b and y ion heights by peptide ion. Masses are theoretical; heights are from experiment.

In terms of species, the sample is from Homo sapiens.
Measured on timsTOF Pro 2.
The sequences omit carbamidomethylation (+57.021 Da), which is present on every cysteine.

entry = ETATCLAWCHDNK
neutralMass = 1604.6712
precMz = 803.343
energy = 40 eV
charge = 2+
Peak, mass, RelativeIntensity, assignment
1, 261.156, 1000, y2
2, 376.183, 815, y3
3, 403.182, 673, b4
4, 513.242, 857, y4
5, 563.213, 839, b5
6, 673.272, 719, y5
7, 676.297, 272, b6
8, 747.334, 456, b7
9, 859.352, 848, y6
10, 930.389, 359, y7
11, 1043.473, 226, y8
12, 1093.444, 323, b9
13, 1203.503, 447, y9
14, 1230.503, 97, b10
15, 1304.551, 180, y10
16, 1345.530, 161, b11

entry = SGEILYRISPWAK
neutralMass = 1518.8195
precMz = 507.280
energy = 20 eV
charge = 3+
Peak, mass, RelativeIntensity, assignment
1, 274.103, 644, b3
2, 387.187, 853, b4
3, 500.271, 356, b5
4, 501.282, 1000, y4
5, 510.785, 513, y8++
6, 567.327, 879, y9++
7, 623.869, 650, y10++
8, 687.364, 461, b12++
9, 688.390, 343, y11++
10, 701.398, 425, y6
11, 819.436, 265, b7
12, 1020.562, 402, y8

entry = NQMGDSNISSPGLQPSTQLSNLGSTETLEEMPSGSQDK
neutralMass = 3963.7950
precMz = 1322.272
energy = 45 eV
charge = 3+
Peak, mass, RelativeIntensity, assignment
1, 374.149, 278, b3
2, 534.252, 170, y5
3, 621.284, 344, y6
4, 718.337, 373, y7
5, 849.377, 458, y8
6, 860.357, 562, b8
7, 947.389, 104, b9
8, 978.420, 679, y9
9, 1005.452, 472, y19++
10, 1034.421, 363, b10
11, 1107.462, 288, y10
12, 1176.547, 160, y22++
13, 1301.579, 160, b13
14, 1321.594, 1000, y12
15, 1332.619, 260, y25++

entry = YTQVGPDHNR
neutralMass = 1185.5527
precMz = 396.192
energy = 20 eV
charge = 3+
Peak, mass, RelativeIntensity, assignment
1, 265.118, 438, b2
2, 348.165, 241, y6++
3, 393.177, 247, b3
4, 397.699, 366, y7++
5, 426.221, 375, y3
6, 461.728, 637, y8++
7, 512.252, 533, y9++
8, 541.248, 342, y4
9, 638.300, 211, y5
10, 695.322, 1000, y6
11, 794.390, 372, y7

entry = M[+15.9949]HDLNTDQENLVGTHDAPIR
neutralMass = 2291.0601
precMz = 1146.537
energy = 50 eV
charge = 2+
Peak, mass, RelativeIntensity, assignment
1, 385.256, 788, y3
2, 456.293, 1000, y4
3, 571.320, 838, y5
4, 866.448, 838, y8
5, 1483.648, 212, b13

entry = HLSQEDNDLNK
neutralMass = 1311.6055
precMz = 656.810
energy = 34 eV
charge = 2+
Peak, mass, RelativeIntensity, assignment
1, 595.283, 1000, b5
2, 603.310, 585, y5
3, 939.380, 964, b8
4, 975.438, 225, y8
5, 1052.464, 829, b9
6, 1062.470, 496, y9
7, 1175.554, 270, y10

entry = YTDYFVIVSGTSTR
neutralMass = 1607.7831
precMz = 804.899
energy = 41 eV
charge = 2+
Peak, mass, RelativeIntensity, assignment
1, 380.145, 551, b3
2, 543.209, 617, b4
3, 608.300, 754, y6
4, 690.277, 1000, b5
5, 707.368, 377, y7
6, 789.345, 389, b6
7, 820.452, 880, y8
8, 919.521, 407, y9
9, 1066.589, 251, y10
10, 1344.679, 371, y12

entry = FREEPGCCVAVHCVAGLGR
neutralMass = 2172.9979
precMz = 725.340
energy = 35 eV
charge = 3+
Peak, mass, RelativeIntensity, assignment
1, 402.246, 440, y4
2, 433.219, 354, b3
3, 435.224, 467, y8++
4, 473.283, 335, y5
5, 484.758, 681, y9++
6, 562.262, 198, b4
7, 572.352, 1000, y6
8, 603.755, 327, b10++
9, 653.289, 482, b11++
10, 716.336, 241, b6
11, 732.382, 696, y7
12, 806.879, 370, y15++
13, 869.441, 315, y8
14, 876.367, 163, b7
15, 968.509, 191, y9
16, 1036.397, 358, b8
17, 1039.547, 412, y10
18, 1138.615, 346, y11
19, 1305.571, 300, b11

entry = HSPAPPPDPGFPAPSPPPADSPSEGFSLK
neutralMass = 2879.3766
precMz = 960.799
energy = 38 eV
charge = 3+
Peak, mass, RelativeIntensity, assignment
1, 393.188, 513, b4
2, 490.241, 477, b5
3, 550.762, 328, b11++
4, 551.319, 292, y5
5, 569.275, 428, y11++
6, 599.288, 338, b12++
7, 634.807, 438, b13++
8, 666.328, 234, y13++
9, 683.333, 620, b14++
10, 714.854, 1000, y14++
11, 726.849, 325, b15++
12, 758.370, 422, y15++
13, 799.373, 360, b8
14, 806.896, 354, y16++
15, 823.902, 328, b17++
16, 864.446, 477, y8
17, 890.941, 354, y18++
18, 951.478, 153, y9
19, 953.448, 328, b10
20, 964.475, 214, y19++
21, 965.460, 299, b20++
22, 1100.516, 390, b11
23, 1137.542, 192, y11
24, 1234.595, 315, y12
25, 1244.605, 263, y25++
26, 1268.606, 192, b13
27, 1331.648, 354, y13
28, 1428.701, 334, y14
29, 1452.691, 182, b15

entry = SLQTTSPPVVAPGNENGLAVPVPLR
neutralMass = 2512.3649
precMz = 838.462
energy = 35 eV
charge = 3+
Peak, mass, RelativeIntensity, assignment
1, 385.256, 774, y3
2, 430.230, 740, b4
3, 531.277, 543, b5
4, 581.377, 1000, y5
5, 618.309, 411, b6
6, 680.445, 549, y6
7, 716.899, 902, y14++
8, 751.482, 566, y7
9, 752.418, 654, y15++
10, 864.567, 295, y8
11, 900.012, 289, y18++
12, 911.483, 376, b9
13, 921.588, 532, y9
14, 948.539, 601, y19++
15, 992.055, 549, y20++
16, 1010.552, 746, b10
17, 1035.631, 272, y10
18, 1081.589, 416, b11
19, 1164.674, 289, y11
20, 1235.663, 399, b13
21, 1432.791, 486, y14
22, 1503.828, 439, y15

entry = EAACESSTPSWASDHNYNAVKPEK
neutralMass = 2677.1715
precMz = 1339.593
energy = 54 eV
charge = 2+
Peak, mass, RelativeIntensity, assignment
1, 373.208, 693, y3
2, 735.261, 945, b7
3, 785.452, 1000, y7
4, 836.309, 583, b8
5, 1199.617, 402, y10
6, 1277.510, 441, b12
7, 1364.542, 71, b13
8, 1401.676, 662, y12